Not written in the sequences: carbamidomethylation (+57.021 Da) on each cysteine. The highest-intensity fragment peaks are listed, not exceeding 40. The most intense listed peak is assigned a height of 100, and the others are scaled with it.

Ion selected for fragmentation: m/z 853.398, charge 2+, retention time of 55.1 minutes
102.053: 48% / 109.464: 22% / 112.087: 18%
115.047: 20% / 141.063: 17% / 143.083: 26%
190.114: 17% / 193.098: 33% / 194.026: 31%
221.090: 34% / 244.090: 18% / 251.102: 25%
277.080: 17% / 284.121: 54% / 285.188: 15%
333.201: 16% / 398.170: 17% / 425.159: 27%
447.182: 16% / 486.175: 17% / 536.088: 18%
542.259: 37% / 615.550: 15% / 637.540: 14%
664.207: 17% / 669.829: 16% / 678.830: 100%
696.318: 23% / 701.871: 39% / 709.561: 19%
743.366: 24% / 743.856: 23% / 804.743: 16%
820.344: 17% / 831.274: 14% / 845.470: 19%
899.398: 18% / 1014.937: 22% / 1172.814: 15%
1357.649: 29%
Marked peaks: 112.087 = imm(R-NH3); 193.098 = a2+; 221.090 = b2+; 284.121 = internal-PAD; 447.182 = b4+; 669.829 = y11-H2O++; 678.830 = y11++; 743.366 = y12++
Likeliest peptide: GYEPADKEYFMTVR (prob. 60%)
Neutral mass: 1704.781 Da

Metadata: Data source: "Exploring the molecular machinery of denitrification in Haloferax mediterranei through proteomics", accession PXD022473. The sample derives from Haloferax mediterranei ATCC 33500. Conditions of this sample: strain: R-4 (ATCC 33500); material: membrane fraction (detergent micelles); genotype: wild type; treatment: anaerobic with 50 mM nitrate (denitrifying); time: 6 days anaerobic incubation; medium: 20% salt water with 0.5% yeast extract; extract: Triton X-100 solubilised membrane proteins; method: reversed-phase peptide LC, positive ESI QTOF, Auto MS/MS. The digestion used trypsin. Ions fragmented via CID.